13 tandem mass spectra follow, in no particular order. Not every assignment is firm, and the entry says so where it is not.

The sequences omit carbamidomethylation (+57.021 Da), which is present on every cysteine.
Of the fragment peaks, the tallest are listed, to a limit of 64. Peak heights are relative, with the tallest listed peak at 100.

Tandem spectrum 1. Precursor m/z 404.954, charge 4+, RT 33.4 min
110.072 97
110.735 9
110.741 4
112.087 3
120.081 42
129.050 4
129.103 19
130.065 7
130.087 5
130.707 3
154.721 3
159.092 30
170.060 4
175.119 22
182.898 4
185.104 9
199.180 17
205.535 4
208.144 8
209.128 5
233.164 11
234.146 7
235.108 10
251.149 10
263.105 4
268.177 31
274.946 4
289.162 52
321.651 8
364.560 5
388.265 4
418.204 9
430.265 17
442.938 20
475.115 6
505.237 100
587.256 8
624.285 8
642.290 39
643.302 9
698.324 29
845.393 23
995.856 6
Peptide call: KRWEN(deam)FIHSENR - very likely, 90%
Modifications: deamidation on N5; Calculated monoisotopic mass: 1615.7855 Da; Taxon: Homo sapiens
Fragment ions:
110.072	imm. H
112.087	imm. R-NH3
120.081	imm. F
159.092	imm. W
175.119	y1+
235.108	N(deam)F-CO internal
251.149	IH internal
263.105	N(deam)F internal
268.177	b2-NH3+
289.162	y2+
321.651	y5++
418.204	y3+
505.237	y4+
587.256	RWEN(deam) internal
624.285	y5-H2O+
642.290	y5+
698.324	b5-NH3+
845.393	b6-NH3+

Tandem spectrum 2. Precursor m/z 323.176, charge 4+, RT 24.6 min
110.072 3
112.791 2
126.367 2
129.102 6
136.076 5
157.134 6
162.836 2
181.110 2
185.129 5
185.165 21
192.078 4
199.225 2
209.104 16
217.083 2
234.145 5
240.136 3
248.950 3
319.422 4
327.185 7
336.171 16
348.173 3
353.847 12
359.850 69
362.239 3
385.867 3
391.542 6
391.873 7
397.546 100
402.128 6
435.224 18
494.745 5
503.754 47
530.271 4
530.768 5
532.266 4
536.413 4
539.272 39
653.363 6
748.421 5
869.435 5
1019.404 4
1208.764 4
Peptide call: VIAHSEYQKSK - near certain, 99%
Modifications: none; Calculated monoisotopic mass: 1288.6776 Da; Taxon: Homo sapiens
Fragment ions:
110.072	imm. H
129.102	y1-H2O+
136.076	imm. Y
157.134	IA-CO internal
181.110	AH-CO internal
185.129	IA internal
185.165	a2+
209.104	AH internal
217.083	SE internal
234.145	y2+
327.185	y5++
336.171	y8+++
359.850	y9+++
362.239	y3+
397.546	y10+++
435.224	y7++
494.745	y8-H2O++
503.754	y8++
530.271	y9-H2O++
530.768	y9-H2O++ M+1
539.272	y9++
653.363	y5+
869.435	y7+

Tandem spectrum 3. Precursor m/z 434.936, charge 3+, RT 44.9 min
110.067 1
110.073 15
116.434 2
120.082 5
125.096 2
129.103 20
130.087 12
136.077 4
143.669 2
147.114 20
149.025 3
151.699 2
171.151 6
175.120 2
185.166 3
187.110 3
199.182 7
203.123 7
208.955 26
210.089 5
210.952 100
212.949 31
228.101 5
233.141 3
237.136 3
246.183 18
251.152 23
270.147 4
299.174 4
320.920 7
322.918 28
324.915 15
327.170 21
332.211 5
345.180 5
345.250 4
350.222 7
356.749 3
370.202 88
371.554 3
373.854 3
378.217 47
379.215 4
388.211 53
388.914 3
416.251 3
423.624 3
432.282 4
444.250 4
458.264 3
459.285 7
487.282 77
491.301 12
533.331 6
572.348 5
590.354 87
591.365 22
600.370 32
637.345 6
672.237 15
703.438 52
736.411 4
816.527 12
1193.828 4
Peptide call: HLHVLIGTSVVK - near certain, 99%
Modifications: none; Calculated monoisotopic mass: 1301.7820 Da
Fragment ions:
110.073	imm. H
129.103	y1-H2O+
130.087	y1-NH3+
147.114	y1+
187.110	SV internal
233.141	b2-H2O+
237.136	HV internal
246.183	y2+
251.152	b2+
345.180	GTSV internal
345.250	y3+
350.222	LHV internal
370.202	b3-H2O+
388.211	b3+
432.282	y4+
459.285	a4+
487.282	b4+
533.331	y5+
572.348	y6-H2O+
590.354	y6+
600.370	b5+
703.438	y7+
816.527	y8+

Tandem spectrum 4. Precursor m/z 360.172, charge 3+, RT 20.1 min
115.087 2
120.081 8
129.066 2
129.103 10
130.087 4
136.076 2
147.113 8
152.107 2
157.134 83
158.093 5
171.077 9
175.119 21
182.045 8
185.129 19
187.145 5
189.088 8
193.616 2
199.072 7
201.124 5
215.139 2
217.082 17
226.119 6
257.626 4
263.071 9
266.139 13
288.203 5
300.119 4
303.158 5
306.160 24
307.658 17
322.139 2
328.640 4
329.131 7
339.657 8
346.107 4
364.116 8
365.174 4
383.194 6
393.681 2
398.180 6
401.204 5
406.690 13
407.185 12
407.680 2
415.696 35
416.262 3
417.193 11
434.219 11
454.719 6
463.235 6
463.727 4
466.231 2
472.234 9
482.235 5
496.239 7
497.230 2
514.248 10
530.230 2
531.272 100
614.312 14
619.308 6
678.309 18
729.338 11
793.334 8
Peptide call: ALTDM(ox)PQMR - near certain, 99%
Modifications: oxidation on M5; Calculated monoisotopic mass: 1077.4947 Da; Taxon: Homo sapiens
Fragment ions:
157.134	a2+
158.093	y1-NH3+
175.119	y1+
185.129	b2+
187.145	LT-CO internal
189.088	TD-CO internal
199.072	TD-H2O internal
215.139	LT internal
217.082	TD internal
226.119	PQ internal
257.626	y4-NH3++
263.071	DM(ox) internal
266.139	y4++
306.160	y2+
307.658	y5-CH4SO++
339.657	y5++
346.107	TDM(ox)-H2O internal
364.116	TDM(ox) internal
383.194	b4-H2O+
401.204	b4+
417.193	y3-NH3+
434.219	y3+
514.248	y4-NH3+
530.230	b5-H2O+
531.272	y4+
614.312	y5-CH4SO+
678.309	y5+
729.338	y6-CH4SO+
793.334	y6+

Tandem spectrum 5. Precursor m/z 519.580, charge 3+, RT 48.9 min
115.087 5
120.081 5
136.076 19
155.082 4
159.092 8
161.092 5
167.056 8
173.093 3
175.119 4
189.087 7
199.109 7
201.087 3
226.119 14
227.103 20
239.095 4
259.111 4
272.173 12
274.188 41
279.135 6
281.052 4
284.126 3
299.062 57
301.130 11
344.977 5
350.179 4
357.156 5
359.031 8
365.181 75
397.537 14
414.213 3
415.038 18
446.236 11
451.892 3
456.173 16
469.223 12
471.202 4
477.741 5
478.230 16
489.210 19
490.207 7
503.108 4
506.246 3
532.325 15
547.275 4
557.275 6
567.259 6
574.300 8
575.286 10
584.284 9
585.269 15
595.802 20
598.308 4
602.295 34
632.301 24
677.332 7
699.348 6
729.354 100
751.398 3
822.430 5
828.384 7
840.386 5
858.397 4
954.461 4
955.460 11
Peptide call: TSWNIPQ(deam)PGEGDVR - very likely, 90%
Modifications: deamidation on Q7; Calculated monoisotopic mass: 1555.7267 Da; Taxon: Homo sapiens
Fragment ions:
155.082	PG internal
159.092	imm. W
161.092	a2+
175.119	y1+
189.087	b2+
199.109	PQ(deam)-CO internal
227.103	PQ(deam) internal
274.188	y2+
279.135	y5-H2O++
284.126	Q(deam)PG internal
301.130	WN internal
357.156	b3-H2O+
365.181	y7++
414.213	WNI internal
446.236	y4+
456.173	PGEGD internal
469.223	y9-H2O++
471.202	b4-H2O+
478.230	y9++
489.210	b4+
557.275	y5-H2O+
574.300	a5+
575.286	y5+
584.284	b5-H2O+
585.269	b5-NH3+
602.295	b5+
632.301	y6+
699.348	b6+
729.354	y7+
828.384	b7+
840.386	y8-H2O+
858.397	y8+

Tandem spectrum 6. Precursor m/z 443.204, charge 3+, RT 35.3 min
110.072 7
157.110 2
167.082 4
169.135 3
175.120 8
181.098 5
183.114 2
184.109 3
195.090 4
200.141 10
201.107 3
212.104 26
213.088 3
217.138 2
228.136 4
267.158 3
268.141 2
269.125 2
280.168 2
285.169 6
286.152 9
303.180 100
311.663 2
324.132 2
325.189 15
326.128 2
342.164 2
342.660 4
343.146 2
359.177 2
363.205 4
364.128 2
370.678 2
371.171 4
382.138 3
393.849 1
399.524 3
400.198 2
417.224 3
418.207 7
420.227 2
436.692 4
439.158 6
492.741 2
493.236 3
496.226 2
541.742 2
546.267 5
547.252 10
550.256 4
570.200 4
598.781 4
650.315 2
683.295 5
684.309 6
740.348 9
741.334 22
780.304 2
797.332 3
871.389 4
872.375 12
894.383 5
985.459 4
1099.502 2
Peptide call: MPNLMGHEN(deam)QR - near certain, 99%
Modifications: deamidation on N9; Calculated monoisotopic mass: 1326.5809 Da; Taxon: Homo sapiens
Fragment ions:
110.072	imm. H
157.110	y1-H2O+
175.120	y1+
184.109	PN-CO internal
195.090	GH internal
200.141	NL-CO internal
201.107	a2+
212.104	PN internal
228.136	NL internal
285.169	y2-H2O+
286.152	y2-NH3+
303.180	y2+
324.132	GHE internal
325.189	PNL internal
342.660	y5++
343.146	b3+
359.177	NLM internal
364.128	HEN(deam)-H2O internal
371.171	y6++
382.138	HEN(deam) internal
399.524	y10+++
400.198	y3-H2O+
418.207	y3+
436.692	y7++
439.158	GHEN(deam) internal
493.236	y8++
541.742	y9-NH3++
547.252	y4+
550.256	y9++
598.781	y10++
650.315	PNLMGH internal
684.309	y5+
741.334	y6+
872.375	y7+
985.459	y8+
1099.502	y9+

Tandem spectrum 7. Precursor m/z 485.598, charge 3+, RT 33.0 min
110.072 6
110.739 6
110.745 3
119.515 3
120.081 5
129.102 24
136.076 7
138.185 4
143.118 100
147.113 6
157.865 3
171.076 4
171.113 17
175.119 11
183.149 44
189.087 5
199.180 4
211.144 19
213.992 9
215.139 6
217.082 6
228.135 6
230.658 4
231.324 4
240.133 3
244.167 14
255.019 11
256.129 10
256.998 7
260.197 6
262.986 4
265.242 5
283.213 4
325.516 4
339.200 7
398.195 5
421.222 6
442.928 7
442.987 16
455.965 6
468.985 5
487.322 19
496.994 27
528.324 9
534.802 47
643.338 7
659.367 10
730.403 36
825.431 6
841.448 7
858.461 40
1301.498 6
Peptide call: GISEPIQAMQRPK - near certain, 99%
Modifications: none; Calculated monoisotopic mass: 1453.7711 Da; Taxon: Homo sapiens
Fragment ions:
129.102	y1-H2O+
143.118	a2+
147.113	y1+
171.113	b2+
183.149	PI-CO internal
189.087	SE-CO internal
211.144	PI internal
217.082	SE internal
240.133	b3-H2O+
244.167	y2+
339.200	PIQ internal
421.222	y7-NH3++
528.324	y4+
534.802	y9++
659.367	y5+
730.403	y6+
858.461	y7+

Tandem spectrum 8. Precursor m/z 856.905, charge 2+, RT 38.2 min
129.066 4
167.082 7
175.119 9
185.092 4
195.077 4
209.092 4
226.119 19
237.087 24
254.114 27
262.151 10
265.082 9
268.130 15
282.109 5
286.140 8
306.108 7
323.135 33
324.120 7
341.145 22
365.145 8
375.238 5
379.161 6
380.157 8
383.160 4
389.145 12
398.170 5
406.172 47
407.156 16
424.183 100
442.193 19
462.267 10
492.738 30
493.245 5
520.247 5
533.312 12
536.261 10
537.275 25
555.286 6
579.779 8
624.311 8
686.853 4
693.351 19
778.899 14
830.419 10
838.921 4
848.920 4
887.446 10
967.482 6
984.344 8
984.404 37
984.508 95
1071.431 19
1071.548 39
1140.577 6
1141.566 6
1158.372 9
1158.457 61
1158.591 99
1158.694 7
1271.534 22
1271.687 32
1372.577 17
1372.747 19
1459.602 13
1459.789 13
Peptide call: (ac)-NPSTISSPGHCASLSR - near certain, 99%
Modifications: acetylation on the N-terminus; Calculated monoisotopic mass: 1711.7948 Da; Taxon: Homo sapiens
Fragment ions:
129.066	a1+
175.119	y1+
226.119	a2+
237.087	b2-NH3+
254.114	b2+
262.151	y2+
268.130	PST-H2O internal
286.140	PST internal
323.135	b3-H2O+
324.120	b3-NH3+
341.145	b3+
375.238	y3+
424.183	b4-H2O+
442.193	b4+
462.267	y4+
492.738	y9++

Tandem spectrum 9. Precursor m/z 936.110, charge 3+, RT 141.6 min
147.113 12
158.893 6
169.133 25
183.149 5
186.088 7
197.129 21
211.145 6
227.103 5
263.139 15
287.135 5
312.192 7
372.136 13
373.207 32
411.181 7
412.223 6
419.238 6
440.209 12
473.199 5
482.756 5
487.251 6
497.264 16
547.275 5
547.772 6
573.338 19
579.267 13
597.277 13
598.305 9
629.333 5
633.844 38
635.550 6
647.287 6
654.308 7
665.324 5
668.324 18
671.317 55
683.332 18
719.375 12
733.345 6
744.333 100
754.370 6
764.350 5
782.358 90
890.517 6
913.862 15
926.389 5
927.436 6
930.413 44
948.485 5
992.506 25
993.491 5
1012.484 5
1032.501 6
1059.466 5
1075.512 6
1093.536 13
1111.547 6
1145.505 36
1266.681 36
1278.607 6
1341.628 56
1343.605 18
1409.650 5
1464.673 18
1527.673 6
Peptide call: CLHSVGQPLTGQGEPVSQWPCNPEK isolated at M+1 - very likely, 90%
Modifications: only the fixed ones; Calculated monoisotopic mass: 2804.3010 Da; Taxon: Homo sapiens
Fragment ions:
147.113	y1+
169.133	PV-CO internal
183.149	PL-CO internal
186.088	GQ internal
197.129	PV internal
211.145	PL internal
227.103	EP internal
287.135	TGQ internal
312.192	PLT internal
372.136	PCN internal
373.207	y3+
411.181	b3+
440.209	b8++
487.251	y4+
547.275	b10++
547.772	b10++ M+1
579.267	b5-H2O+
597.277	b5+
647.287	y5+
654.308	b6+
668.324	b13++
671.317	y11++
744.333	y6+
754.370	a7+
764.350	y13++
782.358	b7+
930.413	y7+
992.506	b9+
1012.484	y18++
1093.536	b10+
1145.505	y9+
1278.607	b12+
1341.628	y11+
1464.673	b14+
1527.673	y13+

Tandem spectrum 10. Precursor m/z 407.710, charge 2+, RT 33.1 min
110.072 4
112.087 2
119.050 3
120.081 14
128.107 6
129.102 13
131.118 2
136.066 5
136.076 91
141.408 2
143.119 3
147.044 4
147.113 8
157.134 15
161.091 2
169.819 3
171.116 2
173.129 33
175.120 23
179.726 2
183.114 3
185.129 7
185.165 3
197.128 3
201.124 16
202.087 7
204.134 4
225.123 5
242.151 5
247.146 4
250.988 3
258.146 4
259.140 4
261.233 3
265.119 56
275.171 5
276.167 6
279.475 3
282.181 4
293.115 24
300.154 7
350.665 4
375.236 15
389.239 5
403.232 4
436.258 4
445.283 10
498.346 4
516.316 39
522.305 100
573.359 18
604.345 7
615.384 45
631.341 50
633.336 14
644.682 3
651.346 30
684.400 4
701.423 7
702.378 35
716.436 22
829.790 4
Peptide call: YEFVTR - near certain, 99%
Modifications: none; Calculated monoisotopic mass: 813.4021 Da; Taxon: Homo sapiens
Fragment ions:
112.087	imm. R-NH3
120.081	imm. F
136.076	imm. Y
173.129	VT-CO internal
175.120	y1+
183.114	VT-H2O internal
201.124	VT internal
247.146	FV internal
259.140	y2-NH3+
265.119	a2+
276.167	y2+
293.115	b2+
375.236	y3+
522.305	y4+
633.336	y5-H2O+
651.346	y5+

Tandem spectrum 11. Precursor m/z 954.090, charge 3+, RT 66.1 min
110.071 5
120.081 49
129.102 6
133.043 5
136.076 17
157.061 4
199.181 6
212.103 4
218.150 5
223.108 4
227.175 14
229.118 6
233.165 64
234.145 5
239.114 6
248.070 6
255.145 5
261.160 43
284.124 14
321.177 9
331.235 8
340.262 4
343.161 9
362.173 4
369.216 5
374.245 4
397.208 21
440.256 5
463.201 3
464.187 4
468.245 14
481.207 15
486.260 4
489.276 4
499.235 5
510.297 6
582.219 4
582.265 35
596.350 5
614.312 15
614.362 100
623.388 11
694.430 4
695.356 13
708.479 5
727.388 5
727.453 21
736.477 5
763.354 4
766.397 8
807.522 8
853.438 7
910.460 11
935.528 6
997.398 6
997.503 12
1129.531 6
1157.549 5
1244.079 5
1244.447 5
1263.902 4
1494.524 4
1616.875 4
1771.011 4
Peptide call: FLLDN(deam)PYTHTYSYSCSGSAITCSSK - likely, 70% or FLLDNPYTHTYSYSCSGSAITCSSK isolated at M+1 - long shot, 20%
The 1 Da shift has two readings: isotope or deamidation.
Taxon: Homo sapiens
Fragment ions (best match):
110.071	imm. H
120.081	imm. F
129.102	y1-H2O+
133.043	imm. C(cam)
136.076	imm. Y
233.165	a2+
234.145	y2+
261.160	b2+
321.177	y3+
362.173	PYT internal
374.245	b3+
463.201	y4-H2O+
464.187	y4-NH3+
481.207	y4+
489.276	b4+
499.235	y10++
582.265	y5+

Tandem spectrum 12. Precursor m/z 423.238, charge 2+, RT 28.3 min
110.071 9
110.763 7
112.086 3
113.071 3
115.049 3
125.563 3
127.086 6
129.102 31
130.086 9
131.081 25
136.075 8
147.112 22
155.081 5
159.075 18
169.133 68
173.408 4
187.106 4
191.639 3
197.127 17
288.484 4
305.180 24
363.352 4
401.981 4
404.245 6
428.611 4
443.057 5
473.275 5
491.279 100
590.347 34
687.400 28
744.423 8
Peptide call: TGPVSVGTK - near certain, 99%
Modifications: none; Calculated monoisotopic mass: 844.4654 Da; Taxon: Homo sapiens
Fragment ions:
127.086	GP-CO internal
129.102	y1-H2O+
130.086	y1-NH3+
131.081	a2+
147.112	y1+
155.081	GP internal
159.075	b2+
169.133	PV-CO internal
187.106	VS internal
197.127	PV internal
305.180	y3+
404.245	y4+
491.279	y5+
590.347	y6+
687.400	y7+
744.423	y8+

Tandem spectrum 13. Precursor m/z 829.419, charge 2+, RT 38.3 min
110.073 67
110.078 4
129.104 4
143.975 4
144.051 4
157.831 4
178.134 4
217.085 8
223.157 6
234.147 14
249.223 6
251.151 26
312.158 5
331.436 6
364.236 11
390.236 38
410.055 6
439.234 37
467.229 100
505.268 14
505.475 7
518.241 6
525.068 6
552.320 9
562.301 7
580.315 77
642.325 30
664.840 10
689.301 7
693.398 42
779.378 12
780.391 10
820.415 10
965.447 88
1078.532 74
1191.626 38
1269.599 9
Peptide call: DTLHLIGEHHDGVSK - near certain, 99%
Modifications: none; Calculated monoisotopic mass: 1656.8220 Da
Fragment ions:
110.073	imm. H
129.104	y1-H2O+
217.085	b2+
223.157	LH-CO internal
234.147	y2+
251.151	LH internal
312.158	b3-H2O+
364.236	LHL internal
390.236	y4+
439.234	a4+
467.229	b4+
505.268	y5+
552.320	a5+
562.301	b5-H2O+
580.315	b5+
642.325	y6+
664.840	y12++
693.398	b6+
779.378	y7+
820.415	precursor-H2O++
965.447	y9+
1078.532	y10+
1191.626	y11+

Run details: Sample source (organism): Homo sapiens. The proteins had been digested by trypsin. For these spectra the fragmentation method was HCD.